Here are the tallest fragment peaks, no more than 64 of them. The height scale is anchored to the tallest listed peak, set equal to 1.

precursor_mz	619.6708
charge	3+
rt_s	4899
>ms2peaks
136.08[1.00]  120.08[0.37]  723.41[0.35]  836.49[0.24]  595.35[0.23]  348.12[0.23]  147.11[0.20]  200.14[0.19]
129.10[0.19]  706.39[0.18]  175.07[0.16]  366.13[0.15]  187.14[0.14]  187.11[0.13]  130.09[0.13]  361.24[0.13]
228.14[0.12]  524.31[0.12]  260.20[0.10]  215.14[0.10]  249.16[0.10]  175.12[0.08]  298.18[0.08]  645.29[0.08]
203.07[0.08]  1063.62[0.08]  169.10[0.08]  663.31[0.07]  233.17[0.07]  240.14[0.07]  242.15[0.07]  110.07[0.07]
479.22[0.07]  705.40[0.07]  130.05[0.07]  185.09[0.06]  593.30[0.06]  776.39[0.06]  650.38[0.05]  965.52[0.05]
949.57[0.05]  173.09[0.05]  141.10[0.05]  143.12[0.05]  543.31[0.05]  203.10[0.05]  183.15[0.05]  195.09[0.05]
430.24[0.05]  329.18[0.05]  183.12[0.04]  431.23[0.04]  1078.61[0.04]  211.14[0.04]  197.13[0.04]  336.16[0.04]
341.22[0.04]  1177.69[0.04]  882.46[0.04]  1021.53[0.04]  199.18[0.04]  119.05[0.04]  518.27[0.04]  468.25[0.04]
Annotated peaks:
- 147.11: y1
- 260.20: y2
- 361.24: y3
- 524.31: y4
- 595.35: y5
- 298.18: y5++
- 723.41: y6
- 836.49: y7
- 1063.62: y9
- 203.07: b2
- 366.13: b3
- 479.22: b4
- 1021.53: b9
- 129.10: y1-H2O
- 130.09: y1-NH3
- 705.40: y6-H2O
- 706.39: y6-NH3
- 348.12: b3-H2O
- 663.31: b6-H2O
- 776.39: b7-H2O
- 175.07: a2
- 185.09: internal TT-H2O
- 187.14: internal IT-CO
- 197.13: internal IT-H2O
- 200.14: internal LN-CO
- 203.10: internal TT
- 215.14: internal IT
- 228.14: internal LN
- 242.15: internal LQ
- 329.18: internal TLN
- 336.16: internal AYT
- 341.22: internal LNL
- 136.08: imm Y
Likeliest peptide: DSYITTLNLLQAYTLK, 0.99
Modifications: none | Monoisotopic mass: 1855.9931 Da | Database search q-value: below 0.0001 | Observed mass: 1855.991 Da

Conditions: Cleaved with trypsin. Fragmentation was carried out by HCD.